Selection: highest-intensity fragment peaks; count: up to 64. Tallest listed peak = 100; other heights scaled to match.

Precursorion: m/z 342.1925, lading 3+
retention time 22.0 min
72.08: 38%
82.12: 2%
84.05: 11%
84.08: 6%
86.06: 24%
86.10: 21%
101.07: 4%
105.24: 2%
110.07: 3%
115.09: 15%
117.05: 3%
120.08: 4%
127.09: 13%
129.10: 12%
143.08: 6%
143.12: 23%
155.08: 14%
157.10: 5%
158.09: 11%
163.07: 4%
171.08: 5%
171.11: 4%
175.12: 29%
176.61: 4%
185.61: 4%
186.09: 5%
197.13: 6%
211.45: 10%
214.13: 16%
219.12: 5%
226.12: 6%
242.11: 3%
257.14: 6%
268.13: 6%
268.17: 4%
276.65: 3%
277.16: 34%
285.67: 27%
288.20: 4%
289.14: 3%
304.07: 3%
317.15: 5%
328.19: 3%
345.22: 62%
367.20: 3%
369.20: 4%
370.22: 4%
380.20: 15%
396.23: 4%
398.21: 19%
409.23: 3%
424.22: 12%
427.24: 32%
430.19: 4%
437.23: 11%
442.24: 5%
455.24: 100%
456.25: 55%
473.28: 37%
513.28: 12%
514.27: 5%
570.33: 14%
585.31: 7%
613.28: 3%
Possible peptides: {"RGPSGPQGIR": 0.99}
Calculated mass: 1023.5574 Da
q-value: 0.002
From protein: Collagen alpha-2(I) chain (Col1a2, Q01149)
Location: 1002-1011
Species: Mus musculus
Peptide ends: one end was not made by the enzyme
Order taken from the database: R1-G2, P3-S4
Identified fragments:
immonium Q-17	84.05
immonium L/I	86.10
immonium Q	101.07
int GP-28	127.09
int GI-28	143.12
int GP	155.08
y_1-17	158.09
int GI	171.11
y_1	175.12
int QG	186.09
b_2	214.13
b_5-18^2+	219.12
int PQ	226.12
int GPS	242.11
b_6-17^2+	268.13
b_6^2+	276.65
y_5-17^2+	277.16
y_5^2+	285.67
y_2	288.20
y_3-17	328.19
y_3	345.22
a_4	370.22
b_4-18	380.20
int PQGI	396.23
b_4	398.21
a_5	427.24
b_5-18	437.23
b_5	455.24
y_4-17	456.25
y_4	473.28

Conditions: Sample species: Mus musculus. Conditions of this sample: strain: C57BL/6J; genotype: wild type; material: peritoneum; site: original labeled patch; treatment: surface matrix labeling with NHS-biotin and distant injury; time: 24 hours post injury; extract: streptavidin pulldown of biotin-labeled matrix. For digestion, trypsin was used. Fragmentation was carried out by HCD, with Q Exactive HF as the instrument.